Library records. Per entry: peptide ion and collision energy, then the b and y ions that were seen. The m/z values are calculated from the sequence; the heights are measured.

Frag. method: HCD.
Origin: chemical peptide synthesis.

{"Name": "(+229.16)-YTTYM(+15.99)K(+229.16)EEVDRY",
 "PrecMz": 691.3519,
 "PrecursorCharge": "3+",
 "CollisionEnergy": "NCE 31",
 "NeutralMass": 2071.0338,
 "mz_values": [182.081, 338.182, 393.234, 453.209, 494.281, 552.278, 584.314, 595.329, 631.846, 657.832, 681.320, 696.368, 739.363, 758.392, 760.889, 789.887, 810.423, 840.411, 867.937, 1167.621],
 "intensity_values": [71, 1000, 243, 57, 100, 229, 143, 243, 100, 43, 229, 229, 43, 200, 257, 43, 100, 171, 557, 29],
 "ion": ["y1", "y2", "b1", "y3", "b2", "y4", "y7 2+", "b3", "b6 2+", "y8 2+", "y5", "b7 2+", "y9 2+", "b4", "b8 2+", "y10 2+", "b9 2+", "y11 2+", "b10 2+", "y7"]}

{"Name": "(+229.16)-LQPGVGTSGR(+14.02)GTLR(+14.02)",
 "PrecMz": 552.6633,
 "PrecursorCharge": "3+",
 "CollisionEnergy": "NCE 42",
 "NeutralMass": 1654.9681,
 "mz_values": [189.135, 302.219, 315.706, 343.254, 344.217, 387.733, 403.266, 460.288, 466.767, 471.313, 516.301, 544.812, 568.366, 593.339, 625.387, 657.368, 677.886, 724.456, 734.428, 781.477, 882.525, 932.527, 969.557, 1185.670],
 "intensity_values": [820, 50, 20, 650, 30, 30, 40, 270, 40, 1000, 20, 50, 20, 350, 440, 120, 30, 60, 20, 60, 10, 10, 30, 20],
 "ion": ["y1", "y2", "y5 2+", "b1", "y6 2+", "y7 2+", "y3", "y4", "y9 2+", "b2", "y10 2+", "y11 2+", "b3", "y12 2+", "b4", "y13 2+", "b12 2+", "b5", "b13 2+", "b6", "b7", "y9", "b8", "y12"]}

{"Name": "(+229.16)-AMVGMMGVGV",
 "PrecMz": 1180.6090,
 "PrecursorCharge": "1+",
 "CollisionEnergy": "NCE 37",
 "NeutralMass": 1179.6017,
 "mz_values": [175.108, 301.207, 432.248, 531.316, 588.338, 719.378, 850.419, 907.440, 1006.509, 1063.530],
 "intensity_values": [20, 830, 1000, 410, 890, 510, 230, 320, 50, 30],
 "ion": ["y2", "b1", "b2", "b3", "b4", "b5", "b6", "b7", "b8", "b9"]}

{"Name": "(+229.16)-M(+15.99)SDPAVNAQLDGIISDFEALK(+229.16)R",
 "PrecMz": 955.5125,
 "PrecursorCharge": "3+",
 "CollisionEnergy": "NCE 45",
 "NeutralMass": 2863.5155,
 "mz_values": [175.119, 358.753, 377.206, 464.238, 496.808, 532.377, 554.322, 579.265, 597.838, 645.461, 654.380, 676.317, 716.498, 739.432, 747.354, 845.541, 846.423, 960.466, 992.609, 1031.503, 1107.636, 1194.668, 1307.752, 1420.836, 1477.858, 1592.885, 1705.969],
 "intensity_values": [474, 132, 105, 79, 290, 105, 26, 790, 26, 53, 79, 79, 368, 158, 1000, 105, 290, 132, 684, 53, 132, 395, 316, 26, 290, 132, 53],
 "ion": ["y1", "y4 2+", "b1", "b2", "y6 2+", "y2", "y7 2+", "b3", "y8 2+", "y3", "y9 2+", "b4", "y4", "y11 2+", "b5", "y5", "b6", "b7", "y6", "b8", "y7", "y8", "y9", "y10", "y11", "y12", "y13"]}

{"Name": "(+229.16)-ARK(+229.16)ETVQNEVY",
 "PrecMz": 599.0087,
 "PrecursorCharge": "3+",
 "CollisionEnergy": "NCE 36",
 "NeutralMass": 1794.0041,
 "mz_values": [182.081, 281.150, 472.308, 522.832, 572.366, 636.395, 693.417, 757.938, 807.472],
 "intensity_values": [227, 41, 52, 31, 93, 299, 701, 1000, 72],
 "ion": ["y1", "y2", "b4 2+", "b5 2+", "b6 2+", "b7 2+", "b8 2+", "b9 2+", "b10 2+"]}

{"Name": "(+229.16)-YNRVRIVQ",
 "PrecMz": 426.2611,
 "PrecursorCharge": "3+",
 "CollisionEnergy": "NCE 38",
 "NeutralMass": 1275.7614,
 "mz_values": [147.076, 246.145, 332.192, 381.727, 393.234, 459.777, 515.330, 565.853, 614.398],
 "intensity_values": [1000, 143, 679, 214, 322, 500, 179, 179, 322],
 "ion": ["y1", "y2", "b3 2+", "b4 2+", "b1", "b5 2+", "y4", "b7 2+", "y5"]}

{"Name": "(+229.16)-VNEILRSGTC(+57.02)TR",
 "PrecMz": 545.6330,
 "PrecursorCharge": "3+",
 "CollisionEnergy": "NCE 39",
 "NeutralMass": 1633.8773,
 "mz_values": [175.119, 276.167, 329.239, 436.197, 443.282, 475.745, 477.800, 521.316, 532.287, 537.245, 549.827, 572.324, 594.266, 596.809, 600.351, 653.830, 680.366, 681.298, 685.408, 730.890, 798.492],
 "intensity_values": [400, 80, 170, 70, 270, 30, 140, 30, 350, 50, 100, 1000, 230, 60, 180, 180, 140, 510, 380, 210, 90],
 "ion": ["y1", "y2", "b1", "y3", "b2", "y8 2+", "b6 2+", "b7 2+", "y9 2+", "y4", "b8 2+", "b3", "y5", "y10 2+", "b9 2+", "y11 2+", "b10 2+", "y6", "b4", "b11 2+", "b5"]}

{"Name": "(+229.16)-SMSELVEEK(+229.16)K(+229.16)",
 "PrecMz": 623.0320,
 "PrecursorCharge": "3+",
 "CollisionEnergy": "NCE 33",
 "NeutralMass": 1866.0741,
 "mz_values": [317.202, 367.270, 376.276, 431.792, 448.243, 496.313, 535.275, 545.847, 602.389, 664.317, 666.911, 710.427, 733.534, 746.410, 775.947, 777.401, 862.576, 876.470, 991.619, 1005.512, 1134.555],
 "intensity_values": [390, 820, 640, 1000, 290, 530, 160, 320, 760, 650, 200, 600, 100, 400, 450, 420, 110, 250, 180, 250, 120],
 "ion": ["b1", "y2 2+", "y1", "y3 2+", "b2", "y4 2+", "b3", "y5 2+", "y6 2+", "b4", "y7 2+", "y8 2+", "y2", "b9 2+", "y9 2+", "b5", "y3", "b6", "y4", "b7", "b8"]}

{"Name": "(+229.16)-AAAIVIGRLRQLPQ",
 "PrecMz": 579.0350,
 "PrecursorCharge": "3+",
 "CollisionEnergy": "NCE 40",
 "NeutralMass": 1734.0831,
 "mz_values": [147.076, 244.129, 301.207, 357.213, 372.244, 443.282, 484.293, 491.324, 540.835, 547.866, 556.366, 590.370, 625.917, 641.373, 646.912, 655.434, 682.430, 689.946, 717.949, 754.457, 768.518, 825.540, 967.580, 1080.664, 1179.732],
 "intensity_values": [270, 1000, 100, 40, 120, 510, 20, 70, 20, 30, 690, 10, 110, 30, 20, 340, 120, 30, 90, 90, 40, 10, 20, 10, 10],
 "ion": ["y1", "y2", "b1", "y3", "b2", "b3", "y8 2+", "b8 2+", "y9 2+", "b9 2+", "b4", "y10 2+", "b10 2+", "y5", "y11 2+", "b5", "y12 2+", "b11 2+", "y13 2+", "y6", "b6", "b7", "y8", "y9", "y10"]}

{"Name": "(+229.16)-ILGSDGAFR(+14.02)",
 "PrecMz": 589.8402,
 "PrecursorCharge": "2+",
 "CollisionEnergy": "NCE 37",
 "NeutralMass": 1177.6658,
 "mz_values": [189.135, 336.203, 343.254, 407.240, 456.338, 464.262, 513.360, 579.289, 600.392, 666.321, 715.419, 723.342, 772.440, 836.426, 843.477, 990.546],
 "intensity_values": [440, 20, 440, 10, 170, 1000, 80, 100, 90, 30, 310, 150, 130, 230, 180, 50],
 "ion": ["y1", "y2", "b1", "y3", "b2", "y4", "b3", "y5", "b4", "y6", "b5", "y7", "b6", "y8", "b7", "b8"]}